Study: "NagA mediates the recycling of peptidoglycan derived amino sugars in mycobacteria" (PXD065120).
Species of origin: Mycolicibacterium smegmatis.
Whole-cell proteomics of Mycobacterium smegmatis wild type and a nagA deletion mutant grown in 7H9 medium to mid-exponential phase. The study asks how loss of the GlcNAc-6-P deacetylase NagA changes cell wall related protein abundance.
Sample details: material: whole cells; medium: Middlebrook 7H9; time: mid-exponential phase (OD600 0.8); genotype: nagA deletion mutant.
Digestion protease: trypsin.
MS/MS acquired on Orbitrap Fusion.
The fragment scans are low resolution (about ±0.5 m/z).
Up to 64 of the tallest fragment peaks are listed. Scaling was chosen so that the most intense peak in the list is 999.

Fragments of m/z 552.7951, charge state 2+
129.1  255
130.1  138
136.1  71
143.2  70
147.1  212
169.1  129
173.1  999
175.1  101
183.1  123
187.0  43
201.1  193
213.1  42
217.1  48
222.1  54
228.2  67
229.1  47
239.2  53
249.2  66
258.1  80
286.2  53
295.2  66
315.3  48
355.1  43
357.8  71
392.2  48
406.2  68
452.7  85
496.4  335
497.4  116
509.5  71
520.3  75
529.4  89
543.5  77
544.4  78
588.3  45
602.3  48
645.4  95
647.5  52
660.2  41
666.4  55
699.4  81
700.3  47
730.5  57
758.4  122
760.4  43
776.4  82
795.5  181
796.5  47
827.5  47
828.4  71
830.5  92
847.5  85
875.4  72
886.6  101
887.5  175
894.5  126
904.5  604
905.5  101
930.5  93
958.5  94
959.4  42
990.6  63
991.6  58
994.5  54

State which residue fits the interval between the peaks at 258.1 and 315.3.
With a residue mass of 57.0, glycine (G) matches the gap of 57.2.

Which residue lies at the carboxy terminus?
Residue: lysine (K).

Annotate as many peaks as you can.
y(1)-H2O+	129.1
y(1)+	147.1
a(2)+	173.1
b(2)-H2O+	183.1
b(2)+	201.1
b(3)+	258.1
b(4)+	315.3
y(3)+	406.2
b(7)+	699.4
b(7)+ 13C	700.3
b(8)+	830.5
y(7)+	847.5
y(8)-H2O+	886.6
y(8)-NH3+	887.5
y(8)+	904.5
y(8)+ 13C	905.5
a(9)+	930.5
b(9)+	958.5
b(9)+ 13C	959.4

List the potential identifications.
SLGGIRDMQK (confidence 99%)

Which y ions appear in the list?
y1, y3, y7 and y8.

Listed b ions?
b2, b3, b4, b7, b8 and b9.